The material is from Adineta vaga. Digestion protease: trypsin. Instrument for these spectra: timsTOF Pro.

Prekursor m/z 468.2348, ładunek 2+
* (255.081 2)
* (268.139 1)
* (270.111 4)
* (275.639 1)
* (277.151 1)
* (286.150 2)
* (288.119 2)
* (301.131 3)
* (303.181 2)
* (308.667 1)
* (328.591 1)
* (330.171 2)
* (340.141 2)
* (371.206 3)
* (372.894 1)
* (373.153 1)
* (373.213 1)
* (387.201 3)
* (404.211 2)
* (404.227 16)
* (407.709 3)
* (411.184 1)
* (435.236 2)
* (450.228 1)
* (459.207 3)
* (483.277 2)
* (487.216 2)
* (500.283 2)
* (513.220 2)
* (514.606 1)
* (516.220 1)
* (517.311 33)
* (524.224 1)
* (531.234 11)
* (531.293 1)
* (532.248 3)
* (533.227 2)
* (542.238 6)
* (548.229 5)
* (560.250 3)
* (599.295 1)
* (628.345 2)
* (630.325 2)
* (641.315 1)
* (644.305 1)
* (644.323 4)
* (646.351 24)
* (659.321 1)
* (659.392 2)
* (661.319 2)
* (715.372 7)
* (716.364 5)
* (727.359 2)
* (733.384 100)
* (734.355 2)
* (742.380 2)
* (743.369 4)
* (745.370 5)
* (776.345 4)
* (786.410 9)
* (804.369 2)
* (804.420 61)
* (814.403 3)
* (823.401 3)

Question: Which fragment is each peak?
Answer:
- internal ASE-H2O, 270.111
- y2-NH3, 286.150
- internal ASE, 288.119
- y2, 303.181
- y3-NH3, 387.201
- y3, 404.227
- y4-NH3, 500.283
- y4, 517.311
- b5, 532.248
- y5-H2O, 628.345
- y5, 646.351
- y6-H2O, 715.372
- y6-NH3, 716.364
- y6, 733.384
- y7-H2O, 786.410
- y7, 804.420

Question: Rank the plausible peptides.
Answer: MASEITQR (0.99)

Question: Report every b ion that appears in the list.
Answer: b5.